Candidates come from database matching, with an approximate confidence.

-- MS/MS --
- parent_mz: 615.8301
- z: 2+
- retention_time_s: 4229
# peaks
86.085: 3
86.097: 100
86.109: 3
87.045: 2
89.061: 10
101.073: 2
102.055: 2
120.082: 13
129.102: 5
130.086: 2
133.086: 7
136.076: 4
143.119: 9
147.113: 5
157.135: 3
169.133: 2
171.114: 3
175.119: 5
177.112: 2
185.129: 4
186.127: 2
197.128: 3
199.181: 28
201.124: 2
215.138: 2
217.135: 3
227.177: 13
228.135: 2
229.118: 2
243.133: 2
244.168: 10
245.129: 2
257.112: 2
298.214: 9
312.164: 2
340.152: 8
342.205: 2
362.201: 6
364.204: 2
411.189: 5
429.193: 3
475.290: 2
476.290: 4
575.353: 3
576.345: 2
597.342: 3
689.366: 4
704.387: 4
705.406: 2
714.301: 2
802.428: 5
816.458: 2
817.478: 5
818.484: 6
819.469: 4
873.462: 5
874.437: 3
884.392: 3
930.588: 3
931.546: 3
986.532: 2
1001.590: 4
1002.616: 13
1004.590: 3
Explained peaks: {"imm. L/I": 86.097, "y2": 244.168, "b3-H2O": 340.152, "y1": 147.113, "b4-H2O": 411.189, "y1-H2O": 129.102, "y6": 689.366, "b4": 429.193, "a2": 229.118, "b2": 257.112, "y1-NH3": 130.086}
Match: [Formyl]-DLTALSNMLPK - 0.60; alternatively anything else - 0.40

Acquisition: Sample organism: Homo sapiens. The sample: material: kidney biopsy, formalin-fixed paraffin-embedded; clinical group: focal segmental glomerulosclerosis (children). Cleavage enzyme: trypsin. Peptides were fragmented with HCD and the spectra were recorded on Q Exactive HF.